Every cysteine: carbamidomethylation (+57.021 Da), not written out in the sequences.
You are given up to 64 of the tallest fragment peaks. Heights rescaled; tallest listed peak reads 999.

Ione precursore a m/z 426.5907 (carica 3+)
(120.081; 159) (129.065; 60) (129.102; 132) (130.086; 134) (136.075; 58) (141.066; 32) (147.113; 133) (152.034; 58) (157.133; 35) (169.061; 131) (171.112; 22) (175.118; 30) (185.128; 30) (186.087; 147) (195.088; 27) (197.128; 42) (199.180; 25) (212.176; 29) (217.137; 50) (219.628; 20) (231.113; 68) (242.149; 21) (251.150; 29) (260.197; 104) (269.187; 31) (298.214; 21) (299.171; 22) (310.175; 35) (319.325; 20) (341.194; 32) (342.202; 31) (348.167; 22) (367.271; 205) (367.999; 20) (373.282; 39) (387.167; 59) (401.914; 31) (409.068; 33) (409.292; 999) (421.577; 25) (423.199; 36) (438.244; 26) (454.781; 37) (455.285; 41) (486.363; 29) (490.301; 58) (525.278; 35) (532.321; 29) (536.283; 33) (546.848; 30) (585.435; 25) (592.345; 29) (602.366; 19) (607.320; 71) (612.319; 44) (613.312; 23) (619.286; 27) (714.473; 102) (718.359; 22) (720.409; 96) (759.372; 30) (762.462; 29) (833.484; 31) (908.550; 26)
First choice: GQLAGHEVILLK
Conf.: 0.99
Could also be: nothing close
Formula: C58H100N16O16
Monoisotopic mass: 1276.7503 Da
Intensity explained: 31%
Neutral mass: 1276.750 Da
Stretches of unproven order: G1-Q2, G5-H6
What each peak is:
- 129.10: y1-H2O
- 130.09: y1-NH3
- 147.11: y1
- 169.06: b2-NH3
- 186.09: b2
- 242.15: int(LAG)
- 260.20: y2
- 299.17: b3
- 342.20: int(EVI)
- 373.28: y3
- 423.20: int(GHEV)
- 454.78: y8 2+
- 455.29: int(EVIL)
- 486.36: y4
- 490.30: y9 2+
- 546.85: y10 2+
- 585.44: y5
- 602.37: y11-NH3 2+
- 714.47: y6
- 908.55: y8

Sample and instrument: Protease used: trypsin. Acquisition: HCD on Q Exactive HF.